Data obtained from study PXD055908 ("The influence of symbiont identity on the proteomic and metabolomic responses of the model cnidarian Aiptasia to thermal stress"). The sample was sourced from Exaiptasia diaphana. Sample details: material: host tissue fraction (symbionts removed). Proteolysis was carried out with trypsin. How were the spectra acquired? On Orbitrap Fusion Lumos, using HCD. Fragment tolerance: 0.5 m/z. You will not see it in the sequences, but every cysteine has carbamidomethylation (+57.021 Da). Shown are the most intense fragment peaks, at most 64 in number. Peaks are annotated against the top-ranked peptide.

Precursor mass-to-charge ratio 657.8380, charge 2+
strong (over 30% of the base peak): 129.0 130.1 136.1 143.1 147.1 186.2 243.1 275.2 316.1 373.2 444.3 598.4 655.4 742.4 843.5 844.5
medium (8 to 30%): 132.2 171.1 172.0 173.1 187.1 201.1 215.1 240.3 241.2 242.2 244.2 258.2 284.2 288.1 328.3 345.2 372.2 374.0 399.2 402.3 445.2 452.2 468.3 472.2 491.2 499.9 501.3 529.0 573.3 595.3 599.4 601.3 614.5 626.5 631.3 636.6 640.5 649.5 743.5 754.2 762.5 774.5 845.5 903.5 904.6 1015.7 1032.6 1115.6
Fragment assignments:
y1 147.1
y2 275.2
y4 501.3
y5 598.4
y6 655.4
y6++ 328.3
y7 742.4
y8 843.5
y11++ 529.0
b3 316.1
b4 373.2
b5 472.2
b6 573.3
b2-NH3 242.2
a3 288.1
a4 345.2
a5 444.3
y5 isotope 599.4
y7 isotope 743.5
y8 isotope 844.5
Plausible peptides:
- [-17.0265]-QFGGVTSGPPEKK: firm
Modified residues: cyclisation to pyroglutamate on the N-terminus; Molecular formula: C59H91N15O19; Monoisotopic mass: 1313.6616 Da; Precursor error: -0.1 ppm; Share of listed intensity explained: 41%; Bonds covered: 10 of 12